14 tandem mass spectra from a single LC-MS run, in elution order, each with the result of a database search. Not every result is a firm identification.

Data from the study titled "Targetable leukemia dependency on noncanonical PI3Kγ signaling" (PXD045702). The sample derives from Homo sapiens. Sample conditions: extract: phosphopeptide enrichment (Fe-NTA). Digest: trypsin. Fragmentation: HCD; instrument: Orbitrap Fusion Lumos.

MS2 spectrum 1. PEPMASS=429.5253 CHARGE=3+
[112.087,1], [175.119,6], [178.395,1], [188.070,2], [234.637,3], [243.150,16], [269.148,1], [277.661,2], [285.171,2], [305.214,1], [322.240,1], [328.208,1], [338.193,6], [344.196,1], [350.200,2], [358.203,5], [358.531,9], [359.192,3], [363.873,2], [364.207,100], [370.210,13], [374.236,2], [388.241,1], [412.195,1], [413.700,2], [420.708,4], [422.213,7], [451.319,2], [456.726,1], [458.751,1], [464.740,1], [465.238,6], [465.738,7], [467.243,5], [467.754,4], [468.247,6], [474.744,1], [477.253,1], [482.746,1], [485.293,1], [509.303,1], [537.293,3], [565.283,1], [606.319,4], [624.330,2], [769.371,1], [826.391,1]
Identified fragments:
mz,ion
175.12,y1
388.24,y3
485.29,y4
243.15,y4++
234.64,y4-NH3++
277.66,y5-H3PO4++
359.19,y6-H3PO4++
537.29,b2-H3PO4
112.09,immonium R-NH3
305.21,tag ion
Plausible peptides:
- (tmtpro)-S(ph)YS(ph)PGRR	very likely, 90%
From protein: Calcium homeostasis endoplasmic reticulum protein (CHERP, Q8IWX8)
Residues the ladder does not order: S1-S3, G5-R6

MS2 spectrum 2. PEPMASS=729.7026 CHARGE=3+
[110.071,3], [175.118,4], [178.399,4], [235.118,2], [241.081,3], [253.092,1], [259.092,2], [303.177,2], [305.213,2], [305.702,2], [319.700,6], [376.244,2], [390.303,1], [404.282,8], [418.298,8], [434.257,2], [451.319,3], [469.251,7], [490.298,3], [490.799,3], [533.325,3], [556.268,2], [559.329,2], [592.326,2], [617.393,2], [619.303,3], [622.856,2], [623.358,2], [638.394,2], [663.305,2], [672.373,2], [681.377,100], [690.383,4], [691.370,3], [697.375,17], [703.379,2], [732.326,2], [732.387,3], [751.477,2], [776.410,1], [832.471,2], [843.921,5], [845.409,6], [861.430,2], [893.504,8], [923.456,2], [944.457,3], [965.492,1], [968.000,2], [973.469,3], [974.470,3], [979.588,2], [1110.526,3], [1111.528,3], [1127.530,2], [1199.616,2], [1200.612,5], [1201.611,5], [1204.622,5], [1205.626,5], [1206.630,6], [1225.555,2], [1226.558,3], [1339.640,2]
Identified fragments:
mz,ion
175.12,y1
663.31,y6
404.28,b1
638.39,b3
319.70,b3++
751.48,b4
376.24,b4++
979.59,b6
490.30,b6++
622.86,b8++
732.33,y7-H3PO4
845.41,y8-H3PO4
973.47,y9-H3PO4
1110.53,y10-H3PO4
1225.56,y11-H3PO4
110.07,immonium H
305.21,tag ion
490.80,b6++ isotope
623.36,b8++ isotope
974.47,y9-H3PO4 isotope
1111.53,y10-H3PO4 isotope
Plausible peptides:
- (tmtpro)-VPHLIDHQIS(ph)SGENTR	very likely, 95%
From protein: SR-related and CTD-associated factor 8 (SCAF8, Q9UPN6)
Residues the ladder does not order: P2-H3, I5-D6, H7-Q8, I9-S10, S11-T15

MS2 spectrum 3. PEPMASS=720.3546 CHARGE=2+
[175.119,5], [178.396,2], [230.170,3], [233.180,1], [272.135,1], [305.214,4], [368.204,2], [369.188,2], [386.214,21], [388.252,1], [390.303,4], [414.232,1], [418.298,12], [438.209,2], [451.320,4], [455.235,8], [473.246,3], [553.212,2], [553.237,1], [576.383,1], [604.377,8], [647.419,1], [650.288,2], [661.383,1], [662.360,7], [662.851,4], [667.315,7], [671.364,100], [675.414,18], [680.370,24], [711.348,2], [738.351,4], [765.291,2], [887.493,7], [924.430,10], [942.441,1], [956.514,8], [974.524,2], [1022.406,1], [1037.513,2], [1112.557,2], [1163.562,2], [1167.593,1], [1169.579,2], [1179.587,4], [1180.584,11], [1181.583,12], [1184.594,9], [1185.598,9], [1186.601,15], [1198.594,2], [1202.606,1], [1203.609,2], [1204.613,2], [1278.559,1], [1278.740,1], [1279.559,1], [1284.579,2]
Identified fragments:
mz,ion
175.12,y1
386.21,y3
553.21,y4
765.29,y6
1022.41,y8
418.30,b1
604.38,b2
675.41,b3
887.49,b5
272.14,y2-NH3
368.20,y3-H2O
369.19,y3-NH3
455.24,y4-H3PO4
667.32,y6-H3PO4
738.35,y7-H3PO4
924.43,y8-H3PO4
956.51,b6-H3PO4
390.30,a1
576.38,a2
647.42,a3
671.36,parent-H3PO4++
711.35,parent-H2O++
305.21,tag ion
Plausible peptides:
- (tmtpro)-LWAPDS(ph)PNR	near certain, 99%
From protein: Phospholipase A-2-activating protein (PLAA, Q9Y263)
Residues the ladder does not order: P4-D5, P7-N8

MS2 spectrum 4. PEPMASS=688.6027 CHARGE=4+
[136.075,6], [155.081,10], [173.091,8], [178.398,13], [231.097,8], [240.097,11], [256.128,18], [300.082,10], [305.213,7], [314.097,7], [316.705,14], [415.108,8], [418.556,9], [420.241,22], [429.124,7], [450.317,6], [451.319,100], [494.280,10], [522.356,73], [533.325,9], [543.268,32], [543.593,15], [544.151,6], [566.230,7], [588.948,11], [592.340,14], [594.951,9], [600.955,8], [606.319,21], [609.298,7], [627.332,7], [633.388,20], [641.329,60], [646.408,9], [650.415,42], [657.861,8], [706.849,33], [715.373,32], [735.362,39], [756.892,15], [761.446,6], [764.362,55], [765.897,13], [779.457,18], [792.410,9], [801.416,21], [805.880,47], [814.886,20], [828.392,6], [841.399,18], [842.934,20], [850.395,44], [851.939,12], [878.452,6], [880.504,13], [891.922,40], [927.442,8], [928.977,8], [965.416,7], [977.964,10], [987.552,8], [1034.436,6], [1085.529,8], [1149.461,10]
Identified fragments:
mz,ion
451.32,y1
522.36,y2
650.42,y3
779.46,y4
880.50,y5
1085.53,b6
543.27,b6++
641.33,b8++
706.85,b9++
764.36,b10++
814.89,b11++
633.39,y3-NH3
761.45,y4-H2O
987.55,b6-H3PO4
494.28,b6-H3PO4++
592.34,b8-H3PO4++
657.86,b9-H3PO4++
715.37,b10-H3PO4++
765.90,b11-H3PO4++
805.88,b11-H2O++
801.42,b12-H3PO4++
841.40,b12-H2O++
851.94,b13-H3PO4++
891.92,b13-H2O++
927.44,b14-H2O++
977.96,b15-H2O++
155.08,internal TA-H2O
173.09,internal TA
231.10,internal TE
305.21,tag ion
Plausible peptides:
- (tmtpro)-RSLS(ph)EQPVMDTATATEQAK(tmtpro)	very likely, 85%
- (tmtpro)-RS(ph)LSEQPVMDTATATEQAK(tmtpro)	long shot, 15%
From protein: Negative elongation factor E (NELFE, P18615)
Residues the ladder does not order: R1-Q6, P7-V8, A12-A14

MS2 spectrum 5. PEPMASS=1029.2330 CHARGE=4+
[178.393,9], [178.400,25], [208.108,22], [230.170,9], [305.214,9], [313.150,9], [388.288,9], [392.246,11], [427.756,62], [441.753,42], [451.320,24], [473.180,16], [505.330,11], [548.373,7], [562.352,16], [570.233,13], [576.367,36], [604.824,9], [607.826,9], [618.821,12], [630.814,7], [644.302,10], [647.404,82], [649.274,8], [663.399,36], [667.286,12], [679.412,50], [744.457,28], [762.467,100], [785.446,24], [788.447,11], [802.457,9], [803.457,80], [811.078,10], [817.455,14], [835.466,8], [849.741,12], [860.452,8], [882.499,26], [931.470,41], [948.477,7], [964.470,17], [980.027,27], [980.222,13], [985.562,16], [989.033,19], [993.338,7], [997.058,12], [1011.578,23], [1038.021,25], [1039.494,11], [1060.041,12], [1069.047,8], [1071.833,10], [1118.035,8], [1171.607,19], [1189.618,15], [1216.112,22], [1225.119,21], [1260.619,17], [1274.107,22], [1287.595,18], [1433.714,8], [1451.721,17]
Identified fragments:
mz,ion
451.32,y1
679.41,y3
1287.60,y8
644.30,y8++
860.45,y9++
1038.02,y12++
1118.04,y13++
1274.11,y16++
849.74,y16+++
1071.83,y22+++
392.25,b1
505.33,b2
576.37,b3
647.40,b4
835.47,y5-H3PO4
1189.62,y8-H3PO4
989.03,y12-H3PO4++
1069.05,y13-H3PO4++
1225.12,y16-H3PO4++
803.46,b6-H3PO4
548.37,a3
313.15,internal SQP
473.18,internal PC(cam)SQ
570.23,internal PPC(cam)SQ
667.29,internal PPPC(cam)SQ
788.45,internal PEEK(tmtpro)
305.21,tag ion
Plausible peptides:
- (tmtpro)-SLAASS(ph)PPPC(cam)SQPSQC(cam)PEEK(tmtpro)PQESS(ph)PMK(tmtpro)	toss-up, 60%
- (tmtpro)-SLAASS(ph)PPPC(cam)SQPSQC(cam)PEEK(tmtpro)PQES(ph)SPMK(tmtpro)	long shot, 20%
- (tmtpro)-SLAAS(ph)SPPPC(cam)SQPSQC(cam)PEEK(tmtpro)PQESS(ph)PMK(tmtpro)	long shot, 15%
From protein: tRNA-splicing endonuclease subunit Sen54 (TSEN54, Q7Z6J9)

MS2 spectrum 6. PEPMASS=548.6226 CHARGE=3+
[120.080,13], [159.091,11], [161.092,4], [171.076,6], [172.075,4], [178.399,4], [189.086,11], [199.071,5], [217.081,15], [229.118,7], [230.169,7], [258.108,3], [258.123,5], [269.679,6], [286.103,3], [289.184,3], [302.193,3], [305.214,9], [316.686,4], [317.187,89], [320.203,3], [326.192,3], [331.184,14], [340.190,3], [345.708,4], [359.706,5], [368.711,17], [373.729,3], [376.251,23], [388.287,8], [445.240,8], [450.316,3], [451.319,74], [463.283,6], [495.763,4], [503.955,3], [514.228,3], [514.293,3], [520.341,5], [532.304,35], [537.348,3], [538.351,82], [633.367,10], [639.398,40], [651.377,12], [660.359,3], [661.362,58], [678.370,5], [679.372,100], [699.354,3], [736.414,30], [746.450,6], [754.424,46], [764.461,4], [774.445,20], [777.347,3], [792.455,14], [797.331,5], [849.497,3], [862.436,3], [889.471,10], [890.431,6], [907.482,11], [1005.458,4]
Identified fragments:
mz,ion
451.32,y1
538.35,y2
269.68,y2++
639.40,y3
320.20,y3++
754.42,y4
376.25,b1
463.28,b2
777.35,b4
890.43,b5
1005.46,b6
520.34,y2-H2O
736.41,y4-H2O
368.71,y4-H2O++
849.50,y5-H2O
532.30,b3-H3PO4
679.37,b4-H3PO4
792.46,b5-H3PO4
907.48,b6-H3PO4
862.44,a5
161.09,internal TS-CO
171.08,internal TS-H2O
189.09,internal TS
199.07,internal DT-H2O
217.08,internal DT
229.12,internal LD
120.08,immonium F
305.21,tag ion
Plausible peptides:
- (tmtpro)-ASS(ph)FLDTSK(tmtpro)	near certain, 98%
From protein: DmX-like protein 1 (DMXL1, Q9Y485)
Residues the ladder does not order: S3-F4

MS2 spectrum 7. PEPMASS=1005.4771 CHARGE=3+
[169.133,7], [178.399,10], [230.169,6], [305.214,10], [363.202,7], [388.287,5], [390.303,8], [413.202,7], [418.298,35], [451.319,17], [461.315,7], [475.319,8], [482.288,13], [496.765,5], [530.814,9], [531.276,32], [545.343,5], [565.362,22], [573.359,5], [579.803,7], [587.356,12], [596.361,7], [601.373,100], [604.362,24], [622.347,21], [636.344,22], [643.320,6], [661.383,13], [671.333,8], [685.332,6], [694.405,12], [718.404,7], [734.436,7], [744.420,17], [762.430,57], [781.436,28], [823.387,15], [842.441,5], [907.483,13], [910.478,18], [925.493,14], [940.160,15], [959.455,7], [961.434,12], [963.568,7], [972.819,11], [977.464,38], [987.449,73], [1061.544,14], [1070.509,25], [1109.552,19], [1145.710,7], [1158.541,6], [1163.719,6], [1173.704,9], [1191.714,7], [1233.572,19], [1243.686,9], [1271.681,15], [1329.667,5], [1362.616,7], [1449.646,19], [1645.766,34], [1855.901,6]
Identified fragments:
mz,ion
451.32,y1
565.36,y2
694.41,y3
781.44,y4
910.48,y5
1070.51,y6
1233.57,y7
1362.62,y8
1449.65,y9
1645.77,y11
823.39,y11++
1855.90,y13
1158.54,y17++
461.32,b1
496.77,b6++
685.33,b9++
1109.55,y17-H3PO4++
601.37,b3-H3PO4
1061.54,b7-H3PO4
531.28,b7-H3PO4++
579.80,b8-H3PO4++
1271.68,b9-H3PO4
636.34,b9-H3PO4++
842.44,b13-H3PO4++
972.82,parent-H3PO4+++
413.20,internal PVSE
305.21,tag ion
Plausible peptides:
- (tmtpro)-RAS(ph)PPVS(ph)PIPVSEYC(cam)ESENK(tmtpro)	near certain, 99%
From protein: Centrosomal protein kizuna (KIZ, Q2M2Z5)
Residues the ladder does not order: A2-S3, P4-V6, P8-I9, P10-V11

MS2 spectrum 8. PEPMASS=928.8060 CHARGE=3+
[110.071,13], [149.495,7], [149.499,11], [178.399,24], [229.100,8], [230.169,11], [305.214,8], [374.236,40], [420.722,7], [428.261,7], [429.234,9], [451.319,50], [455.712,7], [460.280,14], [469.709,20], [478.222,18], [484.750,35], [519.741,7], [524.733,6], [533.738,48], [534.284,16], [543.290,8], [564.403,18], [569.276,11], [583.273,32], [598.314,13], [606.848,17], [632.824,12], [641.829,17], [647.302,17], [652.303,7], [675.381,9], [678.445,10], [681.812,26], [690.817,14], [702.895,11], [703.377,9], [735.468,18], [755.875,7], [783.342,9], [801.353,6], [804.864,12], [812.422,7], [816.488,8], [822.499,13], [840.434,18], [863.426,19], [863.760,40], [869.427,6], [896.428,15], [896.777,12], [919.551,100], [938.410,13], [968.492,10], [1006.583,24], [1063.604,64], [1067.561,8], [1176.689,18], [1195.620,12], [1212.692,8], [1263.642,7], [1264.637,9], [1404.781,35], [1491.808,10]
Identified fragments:
mz,ion
451.32,y1
564.40,y2
678.45,y3
735.47,y4
822.50,y5
919.55,y6
460.28,y6++
1006.58,y7
1063.60,y8
1176.69,y9
1404.78,y11
702.90,y11++
1491.81,y12
801.35,b4
938.41,b5
469.71,b5++
533.74,b6++
583.27,b7++
647.30,b8++
690.82,b9++
804.86,b11++
652.30,b3-H2O
703.38,b4-H3PO4
783.34,b4-H2O
840.43,b5-H3PO4
420.72,b5-H3PO4++
968.49,b6-H3PO4
484.75,b6-H3PO4++
524.73,b6-H2O++
1067.56,b7-H3PO4
534.28,b7-H3PO4++
1195.62,b8-H3PO4
598.31,b8-H3PO4++
641.83,b9-H3PO4++
681.81,b9-H2O++
755.88,b11-H3PO4++
812.42,b12-H3PO4++
229.10,internal PM
110.07,immonium H
305.21,tag ion
Plausible peptides:
- (tmtpro)-S(ph)PTMHQVQSPMLGSPSGNLK(tmtpro)	near certain, 99%
From protein: B-cell CLL/lymphoma 9 protein (BCL9, O00512)
Residues the ladder does not order: S1-M4, P10-M11

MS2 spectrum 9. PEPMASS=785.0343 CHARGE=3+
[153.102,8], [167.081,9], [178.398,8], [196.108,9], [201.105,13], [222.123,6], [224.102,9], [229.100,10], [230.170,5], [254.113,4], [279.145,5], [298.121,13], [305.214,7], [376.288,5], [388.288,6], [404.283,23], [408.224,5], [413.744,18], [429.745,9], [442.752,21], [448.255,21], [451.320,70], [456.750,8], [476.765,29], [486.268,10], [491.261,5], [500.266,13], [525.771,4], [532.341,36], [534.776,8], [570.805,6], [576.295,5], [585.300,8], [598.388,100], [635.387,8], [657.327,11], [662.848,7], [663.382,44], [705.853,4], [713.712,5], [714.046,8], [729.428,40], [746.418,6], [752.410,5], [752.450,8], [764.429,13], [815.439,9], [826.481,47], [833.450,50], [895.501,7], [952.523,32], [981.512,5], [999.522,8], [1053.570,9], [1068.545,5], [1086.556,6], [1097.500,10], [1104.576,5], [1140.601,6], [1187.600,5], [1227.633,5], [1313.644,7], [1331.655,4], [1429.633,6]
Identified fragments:
mz,ion
451.32,y1
598.39,y2
729.43,y3
826.48,y4
413.74,y4++
404.28,b1
532.34,b2
663.38,b3
764.43,b4
895.50,y5-H3PO4
448.26,y5-H3PO4++
952.52,y6-H3PO4
476.77,y6-H3PO4++
1053.57,y7-H3PO4
1140.60,y8-H3PO4
570.81,y8-H3PO4++
1227.63,y9-H3PO4
662.85,y10-H3PO4++
746.42,b4-H2O
833.45,b5-H3PO4
1097.50,b7-H2O
1104.58,b8-H3PO4
1429.63,b11-H3PO4
376.29,a1
635.39,a3
201.11,internal PM-CO
229.10,internal PM
305.21,tag ion
Plausible peptides:
- (tmtpro)-VQMTS(ph)PSSTGS(ph)PMFK(tmtpro)	near certain, 99%
From protein: Nuclear pore complex protein Nup153 (NUP153, P49790)
Residues the ladder does not order: S5-S11

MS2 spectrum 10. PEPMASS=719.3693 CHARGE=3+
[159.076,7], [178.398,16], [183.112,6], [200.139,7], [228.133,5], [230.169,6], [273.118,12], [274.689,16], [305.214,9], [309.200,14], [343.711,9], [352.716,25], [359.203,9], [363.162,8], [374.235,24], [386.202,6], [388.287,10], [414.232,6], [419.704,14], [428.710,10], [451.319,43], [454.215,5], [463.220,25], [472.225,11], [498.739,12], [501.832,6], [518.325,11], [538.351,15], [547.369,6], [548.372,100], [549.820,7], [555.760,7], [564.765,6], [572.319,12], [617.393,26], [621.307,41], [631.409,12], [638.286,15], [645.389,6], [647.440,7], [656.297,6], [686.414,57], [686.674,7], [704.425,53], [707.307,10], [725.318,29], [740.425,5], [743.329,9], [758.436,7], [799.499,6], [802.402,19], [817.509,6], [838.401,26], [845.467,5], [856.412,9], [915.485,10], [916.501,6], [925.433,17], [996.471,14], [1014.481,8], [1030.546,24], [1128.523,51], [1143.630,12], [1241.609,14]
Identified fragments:
mz,ion
451.32,y1
548.37,y2
274.69,y2++
802.40,y4
915.49,y5
656.30,b3
743.33,b4
856.41,b5
1014.48,b7
1128.52,b8
1241.61,b9
617.39,y3-H3PO4
309.20,y3-H3PO4++
704.43,y4-H3PO4
352.72,y4-H3PO4++
817.51,y5-H3PO4
638.29,b3-H2O
725.32,b4-H2O
758.44,b5-H3PO4
838.40,b5-H2O
845.47,b6-H3PO4
925.43,b6-H2O
916.50,b7-H3PO4
996.47,b7-H2O
1030.55,b8-H3PO4
1143.63,b9-H3PO4
159.08,internal SA
200.14,internal NI-CO
228.13,internal NI
273.12,internal SAN
386.20,internal LSAN
305.21,tag ion
Plausible peptides:
- (tmtpro)-S(ph)PSSLSANIISS(ph)PK(tmtpro)	near certain, 99%
From protein: Ubiquitin carboxyl-terminal hydrolase 32 (USP32, Q8NFA0)
Residues the ladder does not order: S1-S3, S6-A7, S11-S12

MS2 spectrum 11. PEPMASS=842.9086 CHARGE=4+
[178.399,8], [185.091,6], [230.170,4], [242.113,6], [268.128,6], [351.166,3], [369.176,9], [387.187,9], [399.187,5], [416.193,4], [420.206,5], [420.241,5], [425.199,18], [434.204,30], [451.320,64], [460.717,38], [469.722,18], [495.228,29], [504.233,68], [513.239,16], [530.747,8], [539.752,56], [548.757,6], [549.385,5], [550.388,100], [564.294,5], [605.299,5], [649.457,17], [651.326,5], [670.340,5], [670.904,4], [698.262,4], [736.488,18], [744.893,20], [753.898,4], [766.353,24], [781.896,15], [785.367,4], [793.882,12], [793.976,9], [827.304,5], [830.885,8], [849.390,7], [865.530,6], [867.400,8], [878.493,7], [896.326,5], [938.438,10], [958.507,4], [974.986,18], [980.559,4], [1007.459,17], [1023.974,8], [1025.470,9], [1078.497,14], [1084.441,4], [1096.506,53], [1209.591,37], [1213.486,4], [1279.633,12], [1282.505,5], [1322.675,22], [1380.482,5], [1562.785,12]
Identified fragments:
mz,ion
451.32,y1
550.39,y2
649.46,y3
736.49,y4
865.53,y5
980.56,y6
830.89,y12++
1023.97,y16++
420.24,b1
564.29,b3
651.33,b4
766.35,b5
867.40,b6
938.44,b7
1025.47,b8
1096.51,b9
1209.59,b10
1322.68,b11
1279.63,y9-H3PO4
1562.79,y12-H3PO4
781.90,y12-H3PO4++
974.99,y16-H3PO4++
849.39,b6-H2O
1007.46,b8-H2O
1078.50,b9-H2O
185.09,internal PS
387.19,internal PSTT
399.19,internal PSVD
Plausible peptides:
- (tmtpro)-DSGSDTASAIIPSTTPSVDS(ph)DDESVVK(tmtpro)	likely, 80%
- (tmtpro)-DSGSDTASAIIPSTTPS(ph)VDSDDESVVK(tmtpro)	long shot, 15%
From protein: Rab11 family-interacting protein 1 (RAB11FIP1, Q6WKZ4)

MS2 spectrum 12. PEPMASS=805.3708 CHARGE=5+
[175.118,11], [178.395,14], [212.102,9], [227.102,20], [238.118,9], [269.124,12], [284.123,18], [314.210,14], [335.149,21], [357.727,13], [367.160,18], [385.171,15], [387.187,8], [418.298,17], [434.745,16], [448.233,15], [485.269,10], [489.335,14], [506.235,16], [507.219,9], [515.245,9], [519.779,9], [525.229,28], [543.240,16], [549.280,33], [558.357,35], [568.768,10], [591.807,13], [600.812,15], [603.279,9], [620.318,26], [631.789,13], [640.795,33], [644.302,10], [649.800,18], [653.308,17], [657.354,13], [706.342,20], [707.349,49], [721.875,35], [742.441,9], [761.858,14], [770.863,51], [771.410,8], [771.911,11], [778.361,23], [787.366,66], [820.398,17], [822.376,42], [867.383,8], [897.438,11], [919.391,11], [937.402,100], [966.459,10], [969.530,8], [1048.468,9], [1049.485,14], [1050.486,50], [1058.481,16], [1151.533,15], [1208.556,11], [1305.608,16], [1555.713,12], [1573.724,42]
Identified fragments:
mz,ion
175.12,y1
335.15,y2
448.23,y3
549.28,y4
620.32,y5
707.35,y6
822.38,y7
937.40,y8
1050.49,y9
1151.53,y10
1208.56,y11
1305.61,y12
653.31,y12++
1573.72,y16
787.37,y16++
1058.48,y22++
418.30,b1
489.34,b2
897.44,b6
919.39,y8-H2O
644.30,y12-H2O++
1555.71,y16-H2O
778.36,y16-H2O++
1049.49,y22-H2O++
558.36,b3-H3PO4
742.44,b5-H3PO4
966.46,b7-H3PO4
212.10,internal PGG
227.10,internal PE
269.12,internal PGGG
284.12,internal PEG
385.17,internal PEGT
387.19,internal SGLE
543.24,internal PEGTSA
Plausible peptides:
- (tmtpro)-LAS(ph)PSGS(ph)TSSGLEVVAPEGTSAPGGGPGTLDDSATIC(cam)R	toss-up, 60%
- (tmtpro)-LAS(ph)PSGSTS(ph)SGLEVVAPEGTSAPGGGPGTLDDSATIC(cam)R	long shot, 15%
- (tmtpro)-LAS(ph)PSGSTSS(ph)GLEVVAPEGTSAPGGGPGTLDDSATIC(cam)R	long shot, 10%
- (tmtpro)-LAS(ph)PSGST(ph)SSGLEVVAPEGTSAPGGGPGTLDDSATIC(cam)R	long shot, 5%
From protein: Transcription intermediary factor 1-beta (TRIM28, Q13263)

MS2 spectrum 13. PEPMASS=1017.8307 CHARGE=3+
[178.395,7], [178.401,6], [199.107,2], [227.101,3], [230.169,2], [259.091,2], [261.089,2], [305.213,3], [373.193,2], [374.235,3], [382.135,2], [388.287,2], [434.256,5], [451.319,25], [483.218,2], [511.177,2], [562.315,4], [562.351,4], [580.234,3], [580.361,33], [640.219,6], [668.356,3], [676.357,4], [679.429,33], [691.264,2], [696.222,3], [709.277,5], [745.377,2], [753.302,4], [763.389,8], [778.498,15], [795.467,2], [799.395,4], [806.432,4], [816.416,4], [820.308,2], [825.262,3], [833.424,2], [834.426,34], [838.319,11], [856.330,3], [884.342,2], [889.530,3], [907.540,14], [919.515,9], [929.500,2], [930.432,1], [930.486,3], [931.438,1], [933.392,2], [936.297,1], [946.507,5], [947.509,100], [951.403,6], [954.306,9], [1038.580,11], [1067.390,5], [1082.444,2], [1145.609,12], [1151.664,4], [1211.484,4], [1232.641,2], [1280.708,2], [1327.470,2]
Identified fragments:
mz,ion
451.32,y1
580.36,y2
679.43,y3
778.50,y4
907.54,y5
1038.58,y6
1151.66,y7
1280.71,y8
434.26,b1
562.32,b2
676.36,b3
763.39,b4
834.43,b5
947.51,b6
1145.61,b8
1232.64,b9
562.35,y2-H2O
889.53,y5-H2O
745.38,b4-H2O
816.42,b5-H2O
929.50,b6-H2O
930.49,b6-NH3
806.43,a5
919.52,a6
199.11,internal PT
259.09,internal EE
261.09,internal ME
696.22,internal PTSS(ph)QD
305.21,tag ion
Plausible peptides:
- (tmtpro)-EQNSALPTSS(ph)QDEELMEVVEK(tmtpro)	very likely, 95%
- (tmtpro)-EQNSALPTS(ph)SQDEELMEVVEK(tmtpro)	long shot, 5%
From protein: Serine/arginine repetitive matrix protein 2 (SRRM2, Q9UQ35)
Residues the ladder does not order: P7-T8, S10-E13

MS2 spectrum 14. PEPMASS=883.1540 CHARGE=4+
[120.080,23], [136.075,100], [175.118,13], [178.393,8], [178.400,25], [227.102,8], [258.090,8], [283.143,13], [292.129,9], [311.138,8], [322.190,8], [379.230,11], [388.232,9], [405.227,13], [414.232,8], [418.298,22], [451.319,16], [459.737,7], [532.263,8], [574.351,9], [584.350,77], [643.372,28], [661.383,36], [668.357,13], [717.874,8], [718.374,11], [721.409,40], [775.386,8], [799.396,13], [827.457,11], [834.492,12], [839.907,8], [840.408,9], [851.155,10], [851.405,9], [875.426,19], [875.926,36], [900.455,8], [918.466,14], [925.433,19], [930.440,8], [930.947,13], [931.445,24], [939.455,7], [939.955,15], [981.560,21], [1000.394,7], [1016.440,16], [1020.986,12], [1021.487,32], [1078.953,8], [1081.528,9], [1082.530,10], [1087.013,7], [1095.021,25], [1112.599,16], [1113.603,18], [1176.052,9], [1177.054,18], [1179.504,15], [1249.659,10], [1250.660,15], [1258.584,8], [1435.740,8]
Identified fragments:
mz,ion
175.12,y1
388.23,y3
584.35,y5
721.41,y6
834.49,y7
981.56,y8
1112.60,y9
1249.66,y10
717.87,y12++
775.39,y13++
839.91,y14++
875.43,y15++
939.46,y16++
1020.99,y17++
1176.05,y19++
418.30,b1
1016.44,b6
1179.50,b7
930.95,y16-NH3++
574.35,b3-H2O
661.38,b4-H3PO4
918.47,b6-H3PO4
1081.53,b7-H3PO4
258.09,internal PC(cam)
283.14,internal YF-CO
292.13,internal YQ
311.14,internal YF
120.08,immonium F
136.08,immonium Y
718.37,y12++ isotope
840.41,y14++ isotope
875.93,y15++ isotope
931.45,y16-NH3++ isotope
939.96,y16++ isotope
1082.53,b7-H3PO4 isotope
1113.60,y9 isotope
1250.66,y10 isotope
Plausible peptides:
- (tmtpro)-LSSS(ph)PC(cam)YYFYQAEDGQHMFLHPVNVR	toss-up, 45%
- (tmtpro)-LSS(ph)SPC(cam)YYFYQAEDGQHMFLHPVNVR	long shot, 30%
- (tmtpro)-LS(ph)SSPC(cam)YYFYQAEDGQHMFLHPVNVR	long shot, 20%
From protein: E3 ubiquitin-protein ligase RNF10 (RNF10, Q8N5U6)